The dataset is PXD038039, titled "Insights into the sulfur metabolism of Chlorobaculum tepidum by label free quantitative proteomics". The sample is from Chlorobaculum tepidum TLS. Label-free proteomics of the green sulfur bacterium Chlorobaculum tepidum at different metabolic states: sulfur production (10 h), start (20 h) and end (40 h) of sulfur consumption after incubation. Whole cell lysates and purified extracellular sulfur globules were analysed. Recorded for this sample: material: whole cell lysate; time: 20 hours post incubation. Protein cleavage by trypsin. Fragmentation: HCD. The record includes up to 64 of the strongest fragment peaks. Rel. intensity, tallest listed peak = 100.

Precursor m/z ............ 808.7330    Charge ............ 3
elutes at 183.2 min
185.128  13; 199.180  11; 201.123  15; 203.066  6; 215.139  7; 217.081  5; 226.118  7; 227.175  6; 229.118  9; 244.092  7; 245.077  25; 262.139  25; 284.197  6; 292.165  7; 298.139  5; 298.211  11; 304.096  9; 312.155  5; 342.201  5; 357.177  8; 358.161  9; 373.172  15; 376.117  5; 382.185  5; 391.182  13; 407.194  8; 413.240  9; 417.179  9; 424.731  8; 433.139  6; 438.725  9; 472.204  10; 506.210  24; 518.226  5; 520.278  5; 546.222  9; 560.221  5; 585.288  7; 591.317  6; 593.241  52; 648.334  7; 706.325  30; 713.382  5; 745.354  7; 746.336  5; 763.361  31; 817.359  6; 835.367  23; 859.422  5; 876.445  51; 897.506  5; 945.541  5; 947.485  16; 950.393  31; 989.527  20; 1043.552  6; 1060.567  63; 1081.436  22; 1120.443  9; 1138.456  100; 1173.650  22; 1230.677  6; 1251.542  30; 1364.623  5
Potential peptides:
* YKDLQDIIAILGMDELSDEDK - 99%
PTMs: none
Chemical formula: C105H170N24O39S
Bond coverage: 18 of 20
Taxon: Chlorobaculum tepidum
Interpreted peaks: y2 at 262.139, y3 at 391.182, y4 at 506.210, y5 at 593.241, y6 at 706.325, y7 at 835.367, y8 at 950.393, y9 at 1081.436, y10 at 1138.456, y11 at 1251.542, y12 at 1364.623, b2 at 292.165, b3 at 407.194, b4 at 520.278, b5 at 648.334, b6 at 763.361, b6^2 at 382.185, b7 at 876.445, b7^2 at 438.725, b8 at 989.527, b9 at 1060.567, b10 at 1173.650, y3-H2O at 373.172, y7-H2O at 817.359, y10-H2O at 1120.443, b6-H2O at 745.354, b6-NH3 at 746.336, b7-NH3 at 859.422, internal IA at 185.128, internal II-CO at 199.180, internal LS at 201.123, internal SD at 203.066, internal DE-CO at 217.081, internal II at 227.175, internal DL at 229.118, internal QD at 244.092, internal DE at 245.077, internal ILG at 284.197, internal IIA at 298.211, internal GMD at 304.096, internal DII at 342.201, internal DLQ at 357.177, internal DEL at 358.161, internal MDE at 376.117, internal DIIA at 413.240, internal LGMD at 417.179, internal GMDE at 433.139, internal DLQD at 472.204